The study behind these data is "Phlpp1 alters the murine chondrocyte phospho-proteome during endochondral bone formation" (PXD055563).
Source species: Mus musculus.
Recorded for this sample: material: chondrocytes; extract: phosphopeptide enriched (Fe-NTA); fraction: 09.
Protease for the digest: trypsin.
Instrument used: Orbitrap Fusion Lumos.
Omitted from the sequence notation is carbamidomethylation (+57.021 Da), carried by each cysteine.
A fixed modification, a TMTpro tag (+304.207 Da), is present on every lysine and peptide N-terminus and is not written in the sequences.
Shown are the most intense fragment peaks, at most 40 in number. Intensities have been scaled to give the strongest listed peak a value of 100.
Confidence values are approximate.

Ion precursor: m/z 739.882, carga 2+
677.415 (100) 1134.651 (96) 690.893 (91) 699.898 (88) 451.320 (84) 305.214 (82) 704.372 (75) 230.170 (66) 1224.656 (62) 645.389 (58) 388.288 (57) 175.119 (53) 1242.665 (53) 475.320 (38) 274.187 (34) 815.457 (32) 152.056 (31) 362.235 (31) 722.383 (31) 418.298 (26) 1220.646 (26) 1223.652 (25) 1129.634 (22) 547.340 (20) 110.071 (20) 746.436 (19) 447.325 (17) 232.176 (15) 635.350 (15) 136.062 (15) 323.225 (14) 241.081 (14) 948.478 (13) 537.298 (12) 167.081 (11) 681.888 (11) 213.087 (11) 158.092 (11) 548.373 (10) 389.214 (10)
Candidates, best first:
  GLCS(ph)PEK, 0.99
Mods: phosphorylation on S4; Molecular formula: C48[13C]14H106N11[15N]4O21PS; Theoretical neutral mass: 1477.7497 Da; Intensity explained: 37%; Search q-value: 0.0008; Protein match: Zinc finger transcription factor Trps1 (Trps1, Q925H1); Residues: 570-576; Taxon: Mus musculus; Observed mass: 1477.749 Da; Order not shown by the fragments: P5-E6
Peak labels: 677.415 (y3) | 690.893 (precursor-H3PO4++) | 451.320 (y1) | 305.214 (intact tag) | 704.372 (b4-H3PO4) | 475.320 (b2) | 362.235 (b1) | 746.436 (y4-H3PO4) | 447.325 (a2) | 635.350 (b3)